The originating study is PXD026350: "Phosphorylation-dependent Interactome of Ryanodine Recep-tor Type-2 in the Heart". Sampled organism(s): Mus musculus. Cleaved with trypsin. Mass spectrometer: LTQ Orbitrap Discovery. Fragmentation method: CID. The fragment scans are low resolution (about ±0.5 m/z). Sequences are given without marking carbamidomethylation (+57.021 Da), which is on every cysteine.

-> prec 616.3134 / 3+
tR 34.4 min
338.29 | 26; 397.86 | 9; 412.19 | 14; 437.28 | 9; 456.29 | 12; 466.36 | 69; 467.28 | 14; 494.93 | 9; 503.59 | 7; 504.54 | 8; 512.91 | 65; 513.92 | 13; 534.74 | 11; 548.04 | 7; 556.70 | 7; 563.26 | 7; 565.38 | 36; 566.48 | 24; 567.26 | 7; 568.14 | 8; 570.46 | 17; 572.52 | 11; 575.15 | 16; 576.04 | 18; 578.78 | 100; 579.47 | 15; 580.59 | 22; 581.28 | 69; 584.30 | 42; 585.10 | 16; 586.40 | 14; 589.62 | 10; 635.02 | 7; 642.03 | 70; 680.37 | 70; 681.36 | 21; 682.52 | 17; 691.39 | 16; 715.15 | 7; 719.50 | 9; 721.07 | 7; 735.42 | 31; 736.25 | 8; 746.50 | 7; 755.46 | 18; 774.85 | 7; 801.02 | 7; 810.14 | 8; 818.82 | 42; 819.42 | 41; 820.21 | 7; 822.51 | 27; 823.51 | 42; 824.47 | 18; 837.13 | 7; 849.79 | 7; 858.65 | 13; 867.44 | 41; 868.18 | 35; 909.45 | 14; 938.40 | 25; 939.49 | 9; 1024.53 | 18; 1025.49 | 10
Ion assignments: 578.78 = y15+++, 680.37 = y5, 642.03 = b12++, 466.36 = y3, 512.91 = b10++, 818.82 = y14++, 823.51 = y6, 584.30 = b11++, 867.44 = y15++, 565.38 = y4, 735.42 = b7, 822.51 = b8, 338.29 = y2, 938.40 = y7, 681.36 = y5 isotope, 1024.53 = b10, 755.46 = b14++, 824.47 = y6 isotope, 691.39 = b13++, 909.45 = b9, 467.28 = y3 isotope, 412.19 = y6++ or b8++, 858.65 = y15-H2O++, 939.49 = y7 isotope, 719.50 = y12++, 736.25 = b7 isotope, 556.70 = y9++, 746.50 = b14-H2O++, 837.13 = b15++
Leading candidate: LPAKPEVSSDE(me)DVQYR
ID confidence: strong, 90%
Monoisotopic mass: 1845.9109 Da
Precursor error: +4.1 ppm
Intensity explained: 64%
Bonds covered: 12 of 15
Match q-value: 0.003
Taxon: Mus musculus
Stretches of unproven order: A3-K4, P5-V7